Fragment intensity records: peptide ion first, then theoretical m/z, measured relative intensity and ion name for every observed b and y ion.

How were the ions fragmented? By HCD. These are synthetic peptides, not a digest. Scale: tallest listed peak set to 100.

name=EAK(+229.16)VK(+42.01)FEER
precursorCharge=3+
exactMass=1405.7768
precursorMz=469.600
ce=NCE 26
#m/z, rel_int, assignment
175.119, 8, y1
201.087, 2, b2
279.676, 2, b3(2+)
290.640, 6, y4(2+)
304.162, 14, y2
329.210, 2, b4(2+)
375.693, 16, y5(2+)
414.263, 14, b5(2+)
425.227, 10, y6(2+)
433.204, 19, y3
487.797, 2, b6(2+)
558.345, 24, b3
580.273, 100, y4
603.856, 28, y7(2+)
750.378, 36, y5
849.446, 7, y6

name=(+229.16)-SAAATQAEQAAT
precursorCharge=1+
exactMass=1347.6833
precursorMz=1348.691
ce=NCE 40
#m/z, rel_int, assignment
317.202, 47, b1
388.239, 74, b2
459.276, 100, b3
530.314, 66, b4
631.361, 31, b5
759.420, 25, b6
830.457, 12, b7
959.500, 8, b8
1087.558, 2, b9

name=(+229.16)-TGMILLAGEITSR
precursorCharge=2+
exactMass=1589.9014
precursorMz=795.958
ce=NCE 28
#m/z, rel_int, assignment
175.119, 59, y1
262.151, 9, y2
331.218, 74, b1
363.199, 15, y3
388.239, 32, b2
476.283, 100, y4
519.280, 71, b3
632.364, 94, b4
662.347, 47, y6
733.384, 59, y7
745.448, 88, b5
846.468, 61, y8
858.532, 65, b6
929.569, 47, b7
959.552, 45, y9
1072.636, 26, y10
1115.633, 42, b9
1228.717, 11, b10
1260.698, 32, y12

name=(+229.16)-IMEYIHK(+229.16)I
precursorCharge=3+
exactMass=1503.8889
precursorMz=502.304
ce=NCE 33
#m/z, rel_int, assignment
132.102, 2, y1
313.713, 75, y3(2+)
343.254, 8, b1
370.255, 9, y4(2+)
451.787, 8, y5(2+)
474.295, 12, b2
489.360, 90, y2
508.775, 33, b6(2+)
581.828, 4, y7(2+)
603.337, 67, b3
626.419, 74, y3
739.503, 5, y4
766.401, 100, b4
879.485, 64, b5
902.566, 3, y5

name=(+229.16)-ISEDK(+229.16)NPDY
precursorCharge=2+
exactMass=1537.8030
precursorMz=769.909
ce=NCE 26
#m/z, rel_int, assignment
343.254, 10, b1
394.161, 3, y3
430.286, 2, b2
516.310, 6, b5(2+)
559.329, 8, b3
573.332, 25, b6(2+)
621.858, 4, b7(2+)
674.356, 25, b4
679.372, 100, b8(2+)
865.462, 21, y5
980.489, 6, y6
1109.531, 3, y7
1145.657, 4, b6
1196.563, 16, y8

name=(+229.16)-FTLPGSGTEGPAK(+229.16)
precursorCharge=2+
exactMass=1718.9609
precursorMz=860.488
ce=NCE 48
#m/z, rel_int, assignment
376.276, 36, y1
377.239, 100, b1
478.286, 79, b2
544.366, 17, y3
591.370, 15, b3
601.387, 24, y4
730.430, 4, y5
745.445, 1, b5
831.477, 2, y6
832.477, 1, b6
888.499, 2, y7
889.498, 1, b7
975.531, 2, y8
1032.552, 1, y9
1129.605, 3, y10

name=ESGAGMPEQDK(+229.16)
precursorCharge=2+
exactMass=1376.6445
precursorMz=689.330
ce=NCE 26
#m/z, rel_int, assignment
274.103, 1, b3
345.140, 2, b4
376.276, 3, y1
402.162, 3, b5
423.232, 19, y5(2+)
488.752, 2, y6(2+)
491.303, 4, y2
533.202, 14, b6
581.292, 2, y9(2+)
619.361, 6, y3
748.404, 3, y4
845.457, 100, y5
976.497, 3, y6
1033.519, 10, y7

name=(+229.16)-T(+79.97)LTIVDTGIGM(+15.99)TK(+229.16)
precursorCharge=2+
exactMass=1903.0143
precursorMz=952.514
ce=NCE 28
#m/z, rel_int, assignment
376.276, 2, y1
411.184, 4, b1
681.380, 1, y4
738.400, 1, b4
837.468, 2, b5
851.486, 1, y6
952.534, 100, y7
1067.560, 2, y8
1166.629, 2, y9
1380.761, 1, y11

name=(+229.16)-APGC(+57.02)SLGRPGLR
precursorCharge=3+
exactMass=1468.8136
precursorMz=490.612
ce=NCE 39
#m/z, rel_int, assignment
175.119, 91, y1
221.642, 7, y4(2+)
288.203, 4, y2
299.693, 2, y5(2+)
301.207, 100, b1
328.204, 9, y6(2+)
345.224, 9, y3
384.746, 4, y7(2+)
398.260, 6, b2
428.262, 5, y8(2+)
442.277, 92, y4
455.282, 64, b3
508.277, 6, y9(2+)
514.779, 10, b8(2+)
536.788, 10, y10(2+)
563.305, 1, b9(2+)
585.314, 91, y11(2+)
591.816, 7, b10(2+)
598.378, 1, y5
615.312, 34, b4
648.358, 5, b11(2+)
655.400, 5, y6
702.344, 32, b5
768.484, 2, y7
815.428, 3, b6
855.516, 2, y8
872.450, 4, b7
1015.547, 3, y9
1072.568, 3, y10
1169.621, 2, y11

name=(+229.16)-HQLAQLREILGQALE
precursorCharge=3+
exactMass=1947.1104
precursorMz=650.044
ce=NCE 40
#m/z, rel_int, assignment
148.060, 38, y1
248.147, 11, b2(2+)
261.145, 25, y2
304.690, 8, b3(2+)
340.208, 4, b4(2+)
367.229, 27, b1
404.237, 7, b5(2+)
460.779, 2, b6(2+)
495.288, 21, b2
538.830, 11, b7(2+)
603.351, 35, b8(2+)
608.372, 9, b3
659.893, 42, b9(2+)
679.409, 8, b4
716.435, 29, b10(2+)
744.946, 58, b11(2+)
807.467, 6, b5
808.975, 100, b12(2+)
844.494, 16, b13(2+)
920.552, 3, b6
1141.658, 1, y10
1488.885, 2, b11

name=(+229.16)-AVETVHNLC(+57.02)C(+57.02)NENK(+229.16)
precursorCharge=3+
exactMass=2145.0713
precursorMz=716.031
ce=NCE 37
#m/z, rel_int, assignment
301.207, 10, b1
376.276, 33, y1
400.276, 18, b2
433.750, 57, b6(2+)
490.319, 33, y2
490.772, 70, b7(2+)
529.318, 24, b3
547.314, 18, b8(2+)
619.361, 15, y3
627.329, 4, b9(2+)
630.366, 76, b4
709.329, 3, y9(2+)
729.434, 100, b5
733.404, 22, y4
828.887, 3, b12(2+)
866.493, 9, b6
893.435, 29, y5
980.536, 6, b7
1053.465, 32, y6
1166.550, 11, y7
1280.593, 9, y8

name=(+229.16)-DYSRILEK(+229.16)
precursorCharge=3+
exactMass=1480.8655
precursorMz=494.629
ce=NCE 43
#m/z, rel_int, assignment
253.163, 2, y2(2+)
345.197, 100, b1
366.247, 1, y4(2+)
376.200, 61, b4(2+)
376.276, 95, y1
432.742, 5, b5(2+)
444.297, 3, y5(2+)
487.813, 6, y6(2+)
489.285, 7, b6(2+)
505.318, 73, y2
508.260, 44, b2
553.806, 13, b7(2+)
569.345, 46, y7(2+)
595.292, 28, b3
618.402, 54, y3
731.486, 19, y4
751.394, 2, b4

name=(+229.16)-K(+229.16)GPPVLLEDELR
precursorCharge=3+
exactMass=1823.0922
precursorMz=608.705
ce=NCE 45
#m/z, rel_int, assignment
175.119, 100, y1
288.203, 34, y2
294.218, 21, b1(2+)
322.728, 60, b2(2+)
371.255, 49, b3(2+)
417.246, 53, y3
419.781, 5, b4(2+)
469.315, 78, b5(2+)
525.857, 50, b6(2+)
532.273, 19, y4
582.399, 11, b7(2+)
587.428, 13, b1
644.450, 11, b2
646.921, 5, b8(2+)
661.315, 12, y5
704.434, 13, b9(2+)
741.502, 1, b3
768.956, 2, b10(2+)
774.399, 17, y6
887.483, 20, y7
937.624, 7, b5
986.552, 9, y8
1050.708, 3, b6
1083.604, 16, y9
1180.657, 9, y10
1237.679, 14, y11